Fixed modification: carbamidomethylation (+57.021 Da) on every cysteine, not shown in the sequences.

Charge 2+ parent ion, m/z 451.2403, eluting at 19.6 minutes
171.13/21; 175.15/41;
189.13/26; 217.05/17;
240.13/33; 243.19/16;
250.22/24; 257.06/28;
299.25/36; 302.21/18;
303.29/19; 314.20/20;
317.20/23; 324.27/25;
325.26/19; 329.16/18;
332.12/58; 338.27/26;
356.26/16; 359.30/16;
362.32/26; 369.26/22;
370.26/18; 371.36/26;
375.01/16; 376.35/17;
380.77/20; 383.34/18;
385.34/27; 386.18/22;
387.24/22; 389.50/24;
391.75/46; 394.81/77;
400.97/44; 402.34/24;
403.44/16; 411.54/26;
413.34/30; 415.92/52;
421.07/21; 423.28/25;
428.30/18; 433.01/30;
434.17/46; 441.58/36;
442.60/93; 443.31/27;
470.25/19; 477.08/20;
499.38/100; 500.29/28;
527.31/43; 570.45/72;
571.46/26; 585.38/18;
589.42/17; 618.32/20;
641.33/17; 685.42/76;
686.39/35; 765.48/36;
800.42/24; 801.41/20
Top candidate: TDDAPVKR - 0.99
Modifications: none
Monoisotopic mass: 900.4665 Da
Error: -0.5 ppm
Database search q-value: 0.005
Residues whose order the peaks leave open: none
Explained peaks:
- 499.38: y4
- 442.60: precursor-H2O 2+
- 685.42: y6
- 570.45: y5
- 332.12: b3
- 400.97: y7 2+
- 175.15: y1
- 686.39: y6 isotope
- 571.46: y5 isotope
- 189.13: a2
- 250.22: y4 2+
- 402.34: y3
- 800.42: y7
- 314.20: b3-H2O
- 303.29: y2
- 217.05: b2

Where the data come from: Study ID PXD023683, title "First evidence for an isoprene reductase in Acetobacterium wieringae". Sample details: organism: enrichment culture (Acetobacterium wieringae and Comamonas sp.); material: cells; medium: H2/bicarbonate minimal medium; treatment: isoprene; time: 10 days. Digestion protease: trypsin. The instrument was Orbitrap Fusion Lumos, and the fragmentation method was HCD. Fragment m/z values are accurate only to about 0.5.